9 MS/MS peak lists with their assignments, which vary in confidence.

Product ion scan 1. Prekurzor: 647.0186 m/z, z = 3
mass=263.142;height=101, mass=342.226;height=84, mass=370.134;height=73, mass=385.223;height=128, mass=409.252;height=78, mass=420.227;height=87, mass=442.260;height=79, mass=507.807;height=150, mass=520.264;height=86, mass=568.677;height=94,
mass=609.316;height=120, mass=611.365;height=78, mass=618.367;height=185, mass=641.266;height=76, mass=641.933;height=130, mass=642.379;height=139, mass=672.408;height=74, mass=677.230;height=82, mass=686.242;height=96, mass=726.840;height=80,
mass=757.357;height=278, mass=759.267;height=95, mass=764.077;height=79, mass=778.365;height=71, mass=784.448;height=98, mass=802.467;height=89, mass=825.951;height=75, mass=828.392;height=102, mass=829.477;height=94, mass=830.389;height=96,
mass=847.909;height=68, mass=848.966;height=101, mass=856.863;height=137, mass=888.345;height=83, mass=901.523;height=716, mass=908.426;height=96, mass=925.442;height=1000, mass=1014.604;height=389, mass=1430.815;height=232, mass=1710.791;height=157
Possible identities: unassigned

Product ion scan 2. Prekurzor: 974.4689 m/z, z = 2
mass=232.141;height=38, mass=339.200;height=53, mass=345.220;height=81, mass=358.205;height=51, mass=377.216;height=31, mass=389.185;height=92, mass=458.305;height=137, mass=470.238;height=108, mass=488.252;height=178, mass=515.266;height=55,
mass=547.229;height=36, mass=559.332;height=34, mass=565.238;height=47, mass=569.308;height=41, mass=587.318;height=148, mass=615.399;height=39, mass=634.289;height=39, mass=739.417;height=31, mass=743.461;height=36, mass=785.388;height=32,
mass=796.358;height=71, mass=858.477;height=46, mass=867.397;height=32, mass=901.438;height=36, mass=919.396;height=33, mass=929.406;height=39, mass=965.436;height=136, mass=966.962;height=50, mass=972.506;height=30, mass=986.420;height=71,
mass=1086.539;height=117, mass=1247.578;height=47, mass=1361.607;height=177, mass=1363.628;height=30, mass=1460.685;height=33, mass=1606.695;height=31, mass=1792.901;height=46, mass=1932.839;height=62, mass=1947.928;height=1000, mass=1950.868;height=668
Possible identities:
- VVSAMVNC(+57.02)N(+0.98)DDQGVLLGR (50%)
- VVSAMVN(+0.98)C(+57.02)NDDQGVLLGR (30%)
- VVSAMVNC(+57.02)NDDQ(+0.98)GVLLGR (10%)
Protein's organism: Mus musculus
Fragment ions for the first candidate: 232.141 y(2), 339.200 b(4)-H2O, 345.220 y(3), 389.185 internal VSAM, 458.305 y(4), 470.238 b(5)-H2O, 488.252 b(5), 569.308 b(6)-H2O, 587.318 b(6), 796.358 y(14)(2+), 972.506 y(9), 1247.578 y(11), 1361.607 y(12), 1460.685 y(13), 1947.928 precursor

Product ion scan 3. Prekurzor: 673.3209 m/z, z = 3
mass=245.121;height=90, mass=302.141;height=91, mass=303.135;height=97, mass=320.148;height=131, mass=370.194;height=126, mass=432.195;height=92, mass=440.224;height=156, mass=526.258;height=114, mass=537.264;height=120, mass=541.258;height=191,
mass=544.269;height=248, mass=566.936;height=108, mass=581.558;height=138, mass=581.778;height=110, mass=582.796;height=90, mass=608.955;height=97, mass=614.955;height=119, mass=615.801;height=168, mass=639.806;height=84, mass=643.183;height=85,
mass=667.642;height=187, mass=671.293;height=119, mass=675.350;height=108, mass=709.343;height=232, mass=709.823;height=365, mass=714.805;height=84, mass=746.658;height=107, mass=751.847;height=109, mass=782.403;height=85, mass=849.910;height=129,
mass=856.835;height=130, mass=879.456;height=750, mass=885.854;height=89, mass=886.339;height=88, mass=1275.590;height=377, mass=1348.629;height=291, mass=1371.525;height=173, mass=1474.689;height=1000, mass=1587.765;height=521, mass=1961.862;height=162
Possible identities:
- SASGQLGAAN(+0.98)SGHPLQSSGYK (85%)
PTMs: deamidation on N10
Precursor mass error: -4.6 ppm
Share of listed intensity explained: 56%
Backbone bonds with an ion: 9 of 20
Protein's organism: Mus musculus
Fragment ions: 303.135 b(4), 440.224 y(8)(2+), 526.258 b(6)-H2O, 537.264 y(10)(2+), 541.258 y(5), 544.269 b(6), 667.642 precursor-NH3(3+), 709.343 y(14)(2+), 782.403 y(7), 849.910 y(17)-NH3(2+), 879.456 y(8), 1275.590 y(12), 1474.689 y(15), 1587.765 y(16)

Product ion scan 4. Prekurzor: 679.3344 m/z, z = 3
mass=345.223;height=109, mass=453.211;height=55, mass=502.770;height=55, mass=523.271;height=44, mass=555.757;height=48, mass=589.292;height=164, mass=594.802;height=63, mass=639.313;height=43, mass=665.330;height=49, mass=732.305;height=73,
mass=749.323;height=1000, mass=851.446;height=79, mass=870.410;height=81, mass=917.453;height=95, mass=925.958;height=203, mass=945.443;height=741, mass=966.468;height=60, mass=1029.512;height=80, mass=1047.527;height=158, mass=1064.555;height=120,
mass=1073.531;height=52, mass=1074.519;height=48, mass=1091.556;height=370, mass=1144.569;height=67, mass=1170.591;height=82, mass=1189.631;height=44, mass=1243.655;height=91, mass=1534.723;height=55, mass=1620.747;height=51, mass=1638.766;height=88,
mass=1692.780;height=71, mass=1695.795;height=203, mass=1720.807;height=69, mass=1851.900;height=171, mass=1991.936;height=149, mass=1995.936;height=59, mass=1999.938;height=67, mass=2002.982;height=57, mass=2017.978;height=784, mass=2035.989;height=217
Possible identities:
- NALVSHLDGTT(-18.01)PVC(+57.02)EDIGR (10%)
- NALVSHLDGT(-18.01)TPVC(+57.02)EDIGR (10%)
- NALVSHLD(-18.01)GTTPVC(+57.02)EDIGR (10%)
- NALVS(-18.01)HLDGTTPVC(+57.02)EDIGR (5%)
Fragment ions for the first candidate: 345.223 y(3), 453.211 internal SHLD, 589.292 y(5), 594.802 b(12)(2+), 732.305 y(6)-NH3, 749.323 y(6), 917.453 y(17)-NH3(2+), 925.958 y(17)(2+), 945.443 y(8), 1073.531 b(11)-H2O, 1074.519 b(11)-NH3, 1091.556 b(11), 1170.591 b(12)-H2O, 1620.747 y(15)-H2O, 1638.766 y(15), 1720.807 y(16)-NH3, 2035.989 precursor

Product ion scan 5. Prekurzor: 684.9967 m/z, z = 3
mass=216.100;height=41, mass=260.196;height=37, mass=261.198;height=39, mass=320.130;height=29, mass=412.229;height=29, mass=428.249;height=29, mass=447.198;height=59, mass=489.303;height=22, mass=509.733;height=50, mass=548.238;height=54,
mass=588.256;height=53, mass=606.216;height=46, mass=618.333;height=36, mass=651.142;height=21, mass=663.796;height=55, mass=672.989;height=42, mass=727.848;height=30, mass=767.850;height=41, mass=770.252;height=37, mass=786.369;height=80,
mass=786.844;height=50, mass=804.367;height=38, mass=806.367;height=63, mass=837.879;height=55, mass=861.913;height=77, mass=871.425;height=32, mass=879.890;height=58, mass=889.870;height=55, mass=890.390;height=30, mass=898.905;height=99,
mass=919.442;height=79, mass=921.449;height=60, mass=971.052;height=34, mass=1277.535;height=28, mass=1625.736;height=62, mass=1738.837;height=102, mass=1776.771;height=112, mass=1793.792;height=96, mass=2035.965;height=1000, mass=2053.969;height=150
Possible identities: no reliable match

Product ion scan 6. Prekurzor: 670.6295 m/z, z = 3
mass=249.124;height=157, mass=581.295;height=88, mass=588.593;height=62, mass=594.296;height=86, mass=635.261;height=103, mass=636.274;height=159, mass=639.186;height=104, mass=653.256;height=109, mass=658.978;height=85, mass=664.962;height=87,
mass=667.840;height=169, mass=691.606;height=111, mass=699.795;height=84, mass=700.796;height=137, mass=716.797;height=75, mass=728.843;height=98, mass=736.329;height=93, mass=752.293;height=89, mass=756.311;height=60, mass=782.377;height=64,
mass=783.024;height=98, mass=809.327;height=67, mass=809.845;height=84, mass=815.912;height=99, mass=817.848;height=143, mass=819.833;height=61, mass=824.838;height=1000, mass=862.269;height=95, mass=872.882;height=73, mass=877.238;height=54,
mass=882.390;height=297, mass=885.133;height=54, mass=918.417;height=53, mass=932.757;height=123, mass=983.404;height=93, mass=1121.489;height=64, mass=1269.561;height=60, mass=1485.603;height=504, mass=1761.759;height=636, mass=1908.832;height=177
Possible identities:
- TFLYSEMC(+57.02)NKN(+0.98)KC(+57.02)GEK (80%)
Fragment ions: 249.124 b(2), 594.296 b(5)-H2O, 635.261 y(10)(2+), 664.962 precursor-NH3(3+), 699.795 y(11)(2+), 736.329 y(6), 824.838 y(13)(2+), 872.882 y(14)-NH3(2+), 1121.489 y(9)-NH3, 1269.561 y(10), 1485.603 y(12), 1761.759 y(14), 1908.832 y(15)

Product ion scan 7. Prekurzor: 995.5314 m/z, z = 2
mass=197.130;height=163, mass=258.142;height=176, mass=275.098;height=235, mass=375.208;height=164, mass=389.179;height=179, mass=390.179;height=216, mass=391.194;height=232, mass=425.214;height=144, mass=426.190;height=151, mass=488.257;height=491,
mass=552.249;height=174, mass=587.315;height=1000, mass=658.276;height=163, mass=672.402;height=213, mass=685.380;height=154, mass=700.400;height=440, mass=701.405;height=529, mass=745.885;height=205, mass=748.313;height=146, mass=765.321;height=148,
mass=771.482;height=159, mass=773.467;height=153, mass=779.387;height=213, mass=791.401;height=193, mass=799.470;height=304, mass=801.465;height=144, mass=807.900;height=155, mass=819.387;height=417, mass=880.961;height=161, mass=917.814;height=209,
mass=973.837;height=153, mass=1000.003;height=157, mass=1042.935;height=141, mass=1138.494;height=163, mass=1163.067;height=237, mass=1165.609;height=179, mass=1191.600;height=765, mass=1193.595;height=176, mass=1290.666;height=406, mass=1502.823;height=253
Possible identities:
- PQYVVLVPSEVYSGVPEK (90%)
PTMs: none
Precursor mass error: +1.2 ppm
Share of listed intensity explained: 46%
Backbone bonds with an ion: 6 of 17
Fragment ions: 197.130 internal VP, 258.142 y(2)-H2O, 389.179 b(3), 391.194 internal QYV, 488.257 b(4), 587.315 b(5), 700.400 b(6), 779.387 y(7), 799.470 b(7), 1191.600 y(11), 1290.666 y(12), 1502.823 y(14)

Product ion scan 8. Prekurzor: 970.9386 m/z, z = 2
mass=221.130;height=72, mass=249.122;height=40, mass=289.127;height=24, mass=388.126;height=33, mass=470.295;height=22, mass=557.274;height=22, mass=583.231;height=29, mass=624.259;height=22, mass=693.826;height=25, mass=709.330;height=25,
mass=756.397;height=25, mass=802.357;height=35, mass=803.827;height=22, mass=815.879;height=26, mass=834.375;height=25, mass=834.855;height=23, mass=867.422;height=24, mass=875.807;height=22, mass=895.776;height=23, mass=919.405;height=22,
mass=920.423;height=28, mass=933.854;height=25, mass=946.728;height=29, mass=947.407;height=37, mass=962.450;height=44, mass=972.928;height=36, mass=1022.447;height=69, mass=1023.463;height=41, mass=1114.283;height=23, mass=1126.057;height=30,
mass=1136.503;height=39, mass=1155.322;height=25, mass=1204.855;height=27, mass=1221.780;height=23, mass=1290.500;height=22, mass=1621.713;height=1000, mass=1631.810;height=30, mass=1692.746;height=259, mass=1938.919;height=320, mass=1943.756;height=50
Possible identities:
- TFAPN(+0.98)SSVNPWDTMSSAK (60%)
Fragment ions: 221.130 a(2), 249.122 b(2), 802.357 y(15)-H2O(2+), 919.405 b(9), 920.423 y(17)(2+), 1022.447 y(9), 1136.503 y(10), 1621.713 y(15), 1692.746 y(16)

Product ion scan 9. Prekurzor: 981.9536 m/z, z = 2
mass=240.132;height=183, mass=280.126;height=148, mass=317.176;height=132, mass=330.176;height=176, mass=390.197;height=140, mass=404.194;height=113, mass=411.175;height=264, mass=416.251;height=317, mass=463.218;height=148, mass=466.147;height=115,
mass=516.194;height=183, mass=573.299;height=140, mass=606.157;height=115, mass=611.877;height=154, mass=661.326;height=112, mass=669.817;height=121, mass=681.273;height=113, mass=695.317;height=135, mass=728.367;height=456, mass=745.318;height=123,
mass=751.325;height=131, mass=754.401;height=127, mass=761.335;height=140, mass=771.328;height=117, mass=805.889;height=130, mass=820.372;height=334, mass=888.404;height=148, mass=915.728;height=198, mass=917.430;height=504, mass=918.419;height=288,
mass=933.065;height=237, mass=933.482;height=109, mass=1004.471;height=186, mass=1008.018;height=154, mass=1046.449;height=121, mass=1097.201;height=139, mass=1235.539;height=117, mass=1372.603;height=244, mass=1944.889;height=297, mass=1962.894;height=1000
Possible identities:
- GVSTVFHC(+57.02)ASPPPYSNN(+0.98)K (75%)
- GVSTVFHC(+57.02)ASPPPYSN(+0.98)NK (10%)
Protein's organism: Mus musculus
Fragment ions for the first candidate: 463.218 y(4), 573.299 b(6)-H2O, 728.367 b(7), 751.325 y(13)-H2O(2+), 820.372 y(7), 888.404 b(8), 917.430 y(8), 1004.471 y(9), 1235.539 y(11), 1372.603 y(12), 1962.894 precursor

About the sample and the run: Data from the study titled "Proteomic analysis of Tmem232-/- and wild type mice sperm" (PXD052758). This one is from Mus musculus. Proteolysis was carried out with trypsin. Data were collected on timsTOF Pro. Processing: isotope clusters collapsed and converted to charge 1; other peaks left as measured.